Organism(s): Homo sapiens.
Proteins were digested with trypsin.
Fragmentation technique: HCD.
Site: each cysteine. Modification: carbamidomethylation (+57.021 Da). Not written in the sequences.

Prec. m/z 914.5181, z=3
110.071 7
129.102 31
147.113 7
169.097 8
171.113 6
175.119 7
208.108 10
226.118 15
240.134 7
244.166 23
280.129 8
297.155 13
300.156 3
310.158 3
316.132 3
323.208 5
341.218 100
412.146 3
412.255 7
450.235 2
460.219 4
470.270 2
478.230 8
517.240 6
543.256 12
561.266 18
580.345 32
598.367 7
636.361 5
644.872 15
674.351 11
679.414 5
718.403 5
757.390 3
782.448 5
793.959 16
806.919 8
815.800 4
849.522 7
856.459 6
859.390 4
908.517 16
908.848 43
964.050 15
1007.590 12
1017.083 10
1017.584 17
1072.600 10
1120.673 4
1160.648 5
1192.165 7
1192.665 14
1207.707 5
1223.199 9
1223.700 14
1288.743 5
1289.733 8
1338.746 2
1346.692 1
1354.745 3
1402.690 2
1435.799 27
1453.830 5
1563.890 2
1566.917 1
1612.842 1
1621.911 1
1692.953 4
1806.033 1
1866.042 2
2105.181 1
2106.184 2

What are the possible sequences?
  QPAPTTIGGLNKKPMSLASGLVPAAPPK - 0.99

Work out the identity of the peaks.
147.113 is y1 | 244.166 is y2 | 341.218 is y3 | 171.113 is y3(2+) | 412.255 is y4 | 580.345 is y6 | 679.414 is y7 | 849.522 is y9 | 1007.590 is y11 | 1120.673 is y12 | 1207.707 is y13 | 1338.746 is y14 | 1435.799 is y15 | 718.403 is y15(2+) | 1563.890 is y16 | 782.448 is y16(2+) | 1806.033 is y18 | 1017.083 is y21(2+) | 1223.199 is y25(2+) | 815.800 is y25(3+) | 226.118 is b2 | 297.155 is b3 | 129.102 is y1-H2O | 323.208 is y3-H2O | 208.108 is b2-H2O | 280.129 is b3-NH3 | 478.230 is b5-NH3 | 1160.648 is b12-H2O | 1288.743 is b13-H2O | 1289.733 is b13-NH3 | 644.872 is b13-H2O(2+) | 1072.600 is b22-H2O(2+) | 1192.165 is b25-H2O(2+) | 908.517 is p-H2O(3+) | 908.848 is p-NH3(3+) | 169.097 is int. PA | 240.134 is int. PAA | 300.156 is int. PTT | 316.132 is int. PMS | 1017.584 is y21(2+) M+1 | 1192.665 is b25-H2O(2+) M+1 | 1223.700 is y25(2+) M+1